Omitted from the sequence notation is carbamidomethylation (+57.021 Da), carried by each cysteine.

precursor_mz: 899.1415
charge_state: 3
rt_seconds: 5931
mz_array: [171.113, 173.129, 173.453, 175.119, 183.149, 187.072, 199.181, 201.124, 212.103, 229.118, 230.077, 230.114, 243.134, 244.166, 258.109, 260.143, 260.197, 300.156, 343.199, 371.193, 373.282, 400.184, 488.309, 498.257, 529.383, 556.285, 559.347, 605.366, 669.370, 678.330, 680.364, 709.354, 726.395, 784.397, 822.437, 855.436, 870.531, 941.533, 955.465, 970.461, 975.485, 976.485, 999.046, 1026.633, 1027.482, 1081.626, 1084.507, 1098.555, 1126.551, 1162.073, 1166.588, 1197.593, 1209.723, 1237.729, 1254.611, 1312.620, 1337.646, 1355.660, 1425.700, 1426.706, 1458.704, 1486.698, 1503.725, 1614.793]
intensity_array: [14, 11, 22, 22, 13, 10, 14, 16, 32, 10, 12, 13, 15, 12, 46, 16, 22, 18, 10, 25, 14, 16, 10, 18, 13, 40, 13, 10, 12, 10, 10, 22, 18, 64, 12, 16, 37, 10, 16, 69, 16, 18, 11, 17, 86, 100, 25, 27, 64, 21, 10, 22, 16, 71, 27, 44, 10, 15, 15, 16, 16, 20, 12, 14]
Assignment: GLNDLDADGVQTMKPNPTLADLLKR
Match confidence: 0.90
Modifications: none
Molecular formula: C115H195N33O39S
Theoretical neutral mass: 2694.4011 Da
Mass error: +0.6 ppm
Matched intensity: 13%
Protein: Fructose-bisphosphate aldolase class 1 (fda, Q8RGH3)
Position in protein: 105-129
Species: Fusobacterium nucleatum
Residues whose order the peaks leave open: G1-L2, N3-D4, L5-A7, G9-K14, P15-N16, P17-D21, L22-K24
Peak labels:
- b_2, 171.113
- y_1, 175.119
- b_4, 400.184
- y_4, 529.383
- y_17 2+, 941.533
- y_18 2+, 999.046
- y_9, 1026.633
- y_11, 1237.729
- b_14, 1458.704

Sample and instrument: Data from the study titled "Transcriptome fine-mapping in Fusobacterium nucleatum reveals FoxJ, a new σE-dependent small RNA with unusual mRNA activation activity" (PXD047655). The analysed material came from Fusobacterium nucleatum subsp. nucleatum ATCC 23726. Sample details: strain: ATCC 23726; material: cells; genome: NZ_CP028109.1. Proteolysis: trypsin. Instrument: Orbitrap Fusion; fragmentation: HCD.